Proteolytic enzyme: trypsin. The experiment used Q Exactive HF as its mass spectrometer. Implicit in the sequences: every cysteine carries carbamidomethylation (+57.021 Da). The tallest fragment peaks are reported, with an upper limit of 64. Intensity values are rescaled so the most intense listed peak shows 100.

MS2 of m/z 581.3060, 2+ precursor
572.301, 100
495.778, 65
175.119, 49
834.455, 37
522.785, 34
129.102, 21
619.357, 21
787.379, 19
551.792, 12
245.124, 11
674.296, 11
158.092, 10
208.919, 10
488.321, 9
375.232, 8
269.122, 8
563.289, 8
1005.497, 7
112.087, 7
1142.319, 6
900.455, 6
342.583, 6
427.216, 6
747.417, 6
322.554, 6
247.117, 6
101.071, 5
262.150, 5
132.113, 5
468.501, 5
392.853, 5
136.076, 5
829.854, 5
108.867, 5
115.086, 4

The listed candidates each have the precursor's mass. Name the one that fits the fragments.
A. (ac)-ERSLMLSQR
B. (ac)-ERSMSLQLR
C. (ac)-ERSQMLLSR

(ac)-ERSQMLLSR, listed as C.

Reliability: good, 85%
Marked peaks: 572.301: parent-18(2+) | 495.778: y8(2+) | 175.119: y1 | 834.455: y7 | 619.357: y5 | 787.379: b6 | 245.124: y2-17 | 674.296: b5 | 158.092: y1-17 | 488.321: y4 | 375.232: y3 | 112.087: R-17 immonium | 900.455: b7 | 747.417: y6 | 101.071: Q immonium | 262.150: y2